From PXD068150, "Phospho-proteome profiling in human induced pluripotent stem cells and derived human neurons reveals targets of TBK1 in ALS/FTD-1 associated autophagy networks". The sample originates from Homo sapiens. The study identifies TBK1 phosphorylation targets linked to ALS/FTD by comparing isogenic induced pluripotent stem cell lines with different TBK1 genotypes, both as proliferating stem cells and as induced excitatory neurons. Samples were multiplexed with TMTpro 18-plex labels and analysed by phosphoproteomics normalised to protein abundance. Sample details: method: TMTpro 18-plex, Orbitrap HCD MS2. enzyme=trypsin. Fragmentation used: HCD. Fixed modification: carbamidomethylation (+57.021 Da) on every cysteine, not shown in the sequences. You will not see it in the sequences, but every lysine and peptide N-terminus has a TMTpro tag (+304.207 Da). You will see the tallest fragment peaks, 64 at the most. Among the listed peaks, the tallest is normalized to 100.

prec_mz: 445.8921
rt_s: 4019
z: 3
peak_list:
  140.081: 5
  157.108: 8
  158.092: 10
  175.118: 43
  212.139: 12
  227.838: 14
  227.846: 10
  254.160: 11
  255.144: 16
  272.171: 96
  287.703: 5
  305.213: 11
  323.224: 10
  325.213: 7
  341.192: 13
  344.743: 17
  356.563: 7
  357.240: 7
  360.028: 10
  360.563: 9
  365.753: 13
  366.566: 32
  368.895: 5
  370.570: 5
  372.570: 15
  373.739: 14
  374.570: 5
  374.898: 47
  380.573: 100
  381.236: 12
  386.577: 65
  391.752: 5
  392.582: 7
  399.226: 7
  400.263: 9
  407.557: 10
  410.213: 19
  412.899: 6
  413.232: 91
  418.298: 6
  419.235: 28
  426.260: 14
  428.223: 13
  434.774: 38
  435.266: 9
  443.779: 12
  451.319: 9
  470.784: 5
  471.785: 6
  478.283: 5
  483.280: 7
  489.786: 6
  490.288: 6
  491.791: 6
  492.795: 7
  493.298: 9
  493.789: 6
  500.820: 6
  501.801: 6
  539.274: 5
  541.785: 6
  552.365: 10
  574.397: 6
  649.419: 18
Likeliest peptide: LRRS(+79.97)S(+79.97)PR
Confidence: confident, 99%
Modified residues: phosphorylation on S4 and phosphorylation on S5
Chemical formula: C43[13C]7H93N17[15N]2O19P2
Precursor mass error: -0.1 ppm
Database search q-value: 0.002
Protein: Centromere protein V (CENPV, Q7Z7K6)
Protein's organism: Homo sapiens
Identified fragments: 157.108 y1-H2O | 158.092 y1-NH3 | 175.118 y1 | 254.160 y2-H2O | 255.144 y2-NH3 | 272.171 y2 | 287.703 b2++ | 305.213 tag ion | 341.192 y3-H3PO4 | 357.240 b3-NH3++ | 365.753 b3++ | 400.263 b4-H3PO4++ | 413.232 p-H3PO4+++ | 418.298 b1 | 574.397 b2